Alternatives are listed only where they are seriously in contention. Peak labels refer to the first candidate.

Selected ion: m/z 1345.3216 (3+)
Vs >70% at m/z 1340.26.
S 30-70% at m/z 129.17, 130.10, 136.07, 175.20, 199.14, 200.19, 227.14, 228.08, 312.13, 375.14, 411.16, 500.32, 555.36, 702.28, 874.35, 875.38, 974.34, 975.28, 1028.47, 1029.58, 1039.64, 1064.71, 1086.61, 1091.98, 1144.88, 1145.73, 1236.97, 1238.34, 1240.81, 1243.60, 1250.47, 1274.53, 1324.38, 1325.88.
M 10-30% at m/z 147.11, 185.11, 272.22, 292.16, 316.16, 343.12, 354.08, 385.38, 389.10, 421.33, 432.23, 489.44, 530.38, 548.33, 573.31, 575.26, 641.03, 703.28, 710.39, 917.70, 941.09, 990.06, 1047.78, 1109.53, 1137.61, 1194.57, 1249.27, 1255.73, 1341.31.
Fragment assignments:
147.11: y1 +K
411.16: y3 +TY
702.28: y5 +YQ
874.35: y7 +GD
1274.53: y11
1236.97: y22²⁺
199.14: b2 +VV
1028.47: b8
1144.88: b20²⁺
129.17: y1-H2O
292.16: y2-H2O
710.39: b6-NH3
1109.53: b9-H2O
1249.27: b22-H2O²⁺
136.07: Imm-Y
703.28: y5 13C
Peptide call: VVWGREWDVLLHADRDGALVNLMNSTPDGDYQTYK
ID confidence: 90%
PTMs: none; Formula: C179H269N49O56S; Precursor mass error: +0.0 ppm; Explained intensity: 26%; Cleavages seen: 9 of 34; Protein's organism: Mycolicibacterium smegmatis; Measured neutral mass: 4032.943 Da; Residues the ladder does not order: W3-D8, V9-A13, D14-V20, N21-N24, S25-D28, G29-D30, Y31-Q32, T33-Y34

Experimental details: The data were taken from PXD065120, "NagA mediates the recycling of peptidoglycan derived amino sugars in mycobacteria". The sample under study is from Mycolicibacterium smegmatis. Conditions of this sample: material: whole cells; medium: Middlebrook 7H9; time: mid-exponential phase (OD600 0.8); genotype: wild type. Cleaved with trypsin. The peptides were measured on Orbitrap Fusion. Fragment tolerance: 0.5 m/z.